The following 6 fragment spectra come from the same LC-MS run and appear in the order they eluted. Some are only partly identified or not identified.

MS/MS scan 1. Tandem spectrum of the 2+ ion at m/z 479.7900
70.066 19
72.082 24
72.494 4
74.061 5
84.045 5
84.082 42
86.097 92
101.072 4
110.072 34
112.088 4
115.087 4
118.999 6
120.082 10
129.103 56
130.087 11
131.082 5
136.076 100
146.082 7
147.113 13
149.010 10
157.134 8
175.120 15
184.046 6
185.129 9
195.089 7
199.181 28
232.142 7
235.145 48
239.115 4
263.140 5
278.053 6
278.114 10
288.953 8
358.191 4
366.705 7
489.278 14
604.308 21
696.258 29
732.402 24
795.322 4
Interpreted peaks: [(175.120, "y1 +R"), (489.278, "y4 +SNL"), (604.308, "y5 +D"), (732.402, "y6 +K"), (366.705, "y6++"), (358.191, "y6-NH3++"), (199.181, "a2"), (84.082, "immonium K-NH3"), (86.097, "immonium L/I"), (112.088, "immonium R-NH3")]
Suggested sequence: IIKDSNLR
Assignment confidence: 80%
Also possible: none close

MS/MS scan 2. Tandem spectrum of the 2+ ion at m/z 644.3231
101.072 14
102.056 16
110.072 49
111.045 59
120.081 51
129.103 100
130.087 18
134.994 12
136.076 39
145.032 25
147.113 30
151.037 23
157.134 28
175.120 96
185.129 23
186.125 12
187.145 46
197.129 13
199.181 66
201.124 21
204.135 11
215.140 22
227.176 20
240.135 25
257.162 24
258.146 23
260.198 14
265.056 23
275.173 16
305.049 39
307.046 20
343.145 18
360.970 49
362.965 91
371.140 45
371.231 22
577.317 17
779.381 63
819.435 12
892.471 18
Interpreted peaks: none
Suggested sequence: no reliable match

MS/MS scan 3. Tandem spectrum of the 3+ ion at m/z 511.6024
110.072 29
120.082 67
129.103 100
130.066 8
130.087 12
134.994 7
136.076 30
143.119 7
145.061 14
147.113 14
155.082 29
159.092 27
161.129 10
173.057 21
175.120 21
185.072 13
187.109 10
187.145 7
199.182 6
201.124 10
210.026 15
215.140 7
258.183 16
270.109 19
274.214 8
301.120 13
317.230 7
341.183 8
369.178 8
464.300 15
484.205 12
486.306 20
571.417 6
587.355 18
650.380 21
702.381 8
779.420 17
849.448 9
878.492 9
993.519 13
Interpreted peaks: none
Suggested sequence: unknown

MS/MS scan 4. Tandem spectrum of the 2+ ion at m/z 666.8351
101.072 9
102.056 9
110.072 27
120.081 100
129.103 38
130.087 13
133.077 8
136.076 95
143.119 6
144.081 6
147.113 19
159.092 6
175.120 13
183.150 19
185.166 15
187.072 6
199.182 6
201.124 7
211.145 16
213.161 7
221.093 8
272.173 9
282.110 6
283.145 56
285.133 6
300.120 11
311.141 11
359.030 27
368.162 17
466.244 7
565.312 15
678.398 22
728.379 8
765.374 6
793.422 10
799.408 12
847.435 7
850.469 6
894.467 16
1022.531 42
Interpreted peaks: none
Suggested sequence: not identified

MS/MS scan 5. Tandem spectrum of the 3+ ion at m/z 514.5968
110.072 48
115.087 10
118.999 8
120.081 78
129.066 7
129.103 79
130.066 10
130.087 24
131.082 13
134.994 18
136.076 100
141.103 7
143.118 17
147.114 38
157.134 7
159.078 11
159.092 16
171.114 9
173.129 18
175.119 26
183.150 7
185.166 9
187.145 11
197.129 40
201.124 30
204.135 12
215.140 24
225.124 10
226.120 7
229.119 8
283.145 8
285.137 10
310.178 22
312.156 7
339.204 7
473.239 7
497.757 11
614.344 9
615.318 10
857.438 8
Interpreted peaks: [(147.114, "y1 +K"), (310.178, "y2 +Y"), (473.239, "y3 +Y"), (615.318, "y5 +AA"), (857.438, "y7 +EI"), (497.757, "y8++ +H"), (129.103, "y1-H2O"), (130.087, "y1-NH3"), (225.124, "b2-H2O"), (312.156, "b3-H2O"), (215.140, "a2"), (131.082, "int. SA-CO"), (159.078, "int. SA"), (173.129, "int. LS-CO"), (201.124, "int. LS"), (285.137, "int. FH"), (110.072, "immonium H"), (120.081, "immonium F"), (136.076, "immonium Y")]
Suggested sequence: ELSAFHEIAAYYK
Assignment confidence: 90%
Also possible: none close
PTMs: none
Intensity explained: 68%

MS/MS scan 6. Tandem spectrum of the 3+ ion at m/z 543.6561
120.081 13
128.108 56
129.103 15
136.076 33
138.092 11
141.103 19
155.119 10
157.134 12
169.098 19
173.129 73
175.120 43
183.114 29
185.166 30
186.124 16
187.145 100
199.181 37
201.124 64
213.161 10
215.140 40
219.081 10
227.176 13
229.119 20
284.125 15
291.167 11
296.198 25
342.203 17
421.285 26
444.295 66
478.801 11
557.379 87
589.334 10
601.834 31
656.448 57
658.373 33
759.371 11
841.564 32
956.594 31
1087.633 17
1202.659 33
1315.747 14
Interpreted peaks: [(956.594, "y8"), (478.801, "y8++"), (1315.747, "y11 +ETE"), (658.373, "y11++"), (201.124, "b2 +SL"), (129.103, "y1-H2O"), (183.114, "b2-H2O"), (296.198, "b3-H2O"), (173.129, "a2"), (120.081, "immonium F")]
Suggested sequence: SLLETEGIKVHFKK
Assignment confidence: 30%
Also possible: none close

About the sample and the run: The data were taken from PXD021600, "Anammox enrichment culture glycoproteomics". The study covers Candidatus Kuenenia stuttgartensis and Candidatus Brocadia sapporoensis. Recorded for this sample: material: enrichment culture biomass. Protein digestion was performed with trypsin. Fragmentation: HCD; instrument: Q Exactive.